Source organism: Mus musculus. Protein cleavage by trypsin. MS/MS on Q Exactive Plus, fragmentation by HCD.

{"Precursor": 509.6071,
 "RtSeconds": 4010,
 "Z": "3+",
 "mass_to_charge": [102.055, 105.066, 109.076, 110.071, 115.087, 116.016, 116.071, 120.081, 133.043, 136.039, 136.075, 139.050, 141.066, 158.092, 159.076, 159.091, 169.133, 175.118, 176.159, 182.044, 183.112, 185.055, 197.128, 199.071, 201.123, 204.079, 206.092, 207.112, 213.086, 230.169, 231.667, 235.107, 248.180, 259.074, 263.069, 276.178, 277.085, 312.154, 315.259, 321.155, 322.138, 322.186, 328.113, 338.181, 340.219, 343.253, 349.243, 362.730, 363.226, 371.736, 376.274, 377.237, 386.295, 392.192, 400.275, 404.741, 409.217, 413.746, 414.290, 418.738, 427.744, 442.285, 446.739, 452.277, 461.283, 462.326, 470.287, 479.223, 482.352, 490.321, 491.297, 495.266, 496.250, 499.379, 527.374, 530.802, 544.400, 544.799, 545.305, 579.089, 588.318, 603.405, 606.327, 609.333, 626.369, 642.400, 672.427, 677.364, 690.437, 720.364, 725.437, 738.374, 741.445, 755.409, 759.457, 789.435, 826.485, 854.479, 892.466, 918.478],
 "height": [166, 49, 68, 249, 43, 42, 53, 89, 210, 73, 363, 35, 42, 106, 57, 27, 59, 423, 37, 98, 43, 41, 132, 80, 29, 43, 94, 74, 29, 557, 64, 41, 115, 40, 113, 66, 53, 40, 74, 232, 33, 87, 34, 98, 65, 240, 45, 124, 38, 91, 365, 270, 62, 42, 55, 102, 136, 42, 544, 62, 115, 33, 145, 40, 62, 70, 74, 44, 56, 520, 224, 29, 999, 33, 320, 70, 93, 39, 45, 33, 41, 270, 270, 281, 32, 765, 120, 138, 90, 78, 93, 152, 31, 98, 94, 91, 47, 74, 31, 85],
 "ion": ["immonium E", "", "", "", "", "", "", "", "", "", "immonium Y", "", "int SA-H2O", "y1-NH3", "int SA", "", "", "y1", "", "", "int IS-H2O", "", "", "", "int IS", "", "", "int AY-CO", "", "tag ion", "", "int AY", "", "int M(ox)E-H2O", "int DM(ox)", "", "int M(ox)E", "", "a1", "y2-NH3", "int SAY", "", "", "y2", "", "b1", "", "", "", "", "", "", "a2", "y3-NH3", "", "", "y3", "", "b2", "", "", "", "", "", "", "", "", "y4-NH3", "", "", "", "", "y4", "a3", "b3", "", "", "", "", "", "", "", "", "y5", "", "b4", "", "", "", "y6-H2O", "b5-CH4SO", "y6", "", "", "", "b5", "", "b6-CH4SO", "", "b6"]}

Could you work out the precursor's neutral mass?
Subtract 1.00728 from the m/z and multiply the result by 3: 1525.799 Da.

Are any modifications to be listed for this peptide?
The answer is yes: a TMT 6/10/11-plex tag on the N-terminus and oxidation on M5.

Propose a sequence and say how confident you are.
(tmt)-LALDM(ox)EISAYR
Estimated probability: 99%

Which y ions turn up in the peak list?
y1, y2, y3, y4, y5 and y6.

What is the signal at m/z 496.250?
Peak m/z 496.250 -> y4: the last 4 residues (SAYR), charge 1+.